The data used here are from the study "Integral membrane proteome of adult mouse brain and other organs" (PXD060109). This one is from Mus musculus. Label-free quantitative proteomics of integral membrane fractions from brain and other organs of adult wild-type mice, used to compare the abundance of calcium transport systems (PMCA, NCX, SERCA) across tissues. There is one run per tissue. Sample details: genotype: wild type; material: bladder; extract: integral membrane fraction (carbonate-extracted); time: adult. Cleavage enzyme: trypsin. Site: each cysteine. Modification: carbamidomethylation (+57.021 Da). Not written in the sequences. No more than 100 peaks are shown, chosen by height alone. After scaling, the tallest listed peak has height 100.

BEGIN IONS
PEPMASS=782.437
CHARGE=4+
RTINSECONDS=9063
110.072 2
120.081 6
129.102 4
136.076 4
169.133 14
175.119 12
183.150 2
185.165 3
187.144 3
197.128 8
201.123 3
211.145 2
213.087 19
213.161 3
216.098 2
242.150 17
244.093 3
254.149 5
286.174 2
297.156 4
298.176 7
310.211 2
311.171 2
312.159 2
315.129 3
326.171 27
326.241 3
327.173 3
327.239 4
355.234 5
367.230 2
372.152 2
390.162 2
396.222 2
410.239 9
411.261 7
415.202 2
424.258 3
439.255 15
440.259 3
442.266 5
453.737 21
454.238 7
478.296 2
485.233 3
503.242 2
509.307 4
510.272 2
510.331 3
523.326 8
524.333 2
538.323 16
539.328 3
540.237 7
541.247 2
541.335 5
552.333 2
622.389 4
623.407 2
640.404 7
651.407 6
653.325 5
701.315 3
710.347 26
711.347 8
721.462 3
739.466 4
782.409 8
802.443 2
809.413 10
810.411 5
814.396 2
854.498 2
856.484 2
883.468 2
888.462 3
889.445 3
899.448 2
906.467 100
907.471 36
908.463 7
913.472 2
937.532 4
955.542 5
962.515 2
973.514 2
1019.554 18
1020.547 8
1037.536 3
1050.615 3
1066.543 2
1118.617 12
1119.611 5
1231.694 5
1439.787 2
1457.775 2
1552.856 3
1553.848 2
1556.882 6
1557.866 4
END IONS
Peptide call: AGLLSVVVDTLSSNTIPDILVIPVGISYDR (confidence 99%)
Modified residues: none
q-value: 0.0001
Source protein: Glycerol-3-phosphate acyltransferase 1, mitochondrial (Gpam, Q61586)
Organism: Mus musculus
Neutral mass: 3125.719 Da
Order not shown by the fragments: A1-L3, L11-T15, P17-I19, S27-D29
Fragment ions: imm. Y (136.076), int. PV-CO (169.133), y1 (175.119), int. IP-CO (183.150), int. LV-CO (185.165), int. PV (197.128), int. LS (201.123), int. IP (211.145), int. PD (213.087), int. LV (213.161), int. NT (216.098), b3 (242.150), int. PVG (254.149), int. SVV (286.174), int. VIP (310.211), int. IPD (326.171), int. ILV (326.241), int. IPD iso1 (327.173), a4 (327.239), b4 (355.234), int. IPVG (367.230), int. SSNT (390.162), b5-H2O (424.258), int. IPDI (439.255), int. IPDI iso1 (440.259), b5 (442.266), y8^2+ (453.737), y8^2+ iso1 (454.238), y9^2+ (510.272), b6-H2O (523.326), b6-H2O iso1 (524.333), int. PDILV (538.323), int. PDILV iso1 (539.328), y4 (540.237), b6 (541.335), b7-H2O (622.389), b7 (640.404), int. PDILVI (651.407), y5 (653.325), y6 (710.347), y6 iso1 (711.347), b8-H2O (721.462), b8 (739.466), y7 (809.413), y7 iso1 (810.411), b9 (854.498), y8-H2O (888.462), y8-NH3 (889.445), y8 (906.467), y8 iso1 (907.471), b10-H2O (937.532), b10 (955.542), y9 (1019.554), b11-H2O (1050.615), y10 (1118.617), y10 iso1 (1119.611), y11 (1231.694), b15-H2O (1439.787), b15 (1457.775), b16-H2O (1552.856), b16-H2O iso1 (1553.848), y14 (1556.882)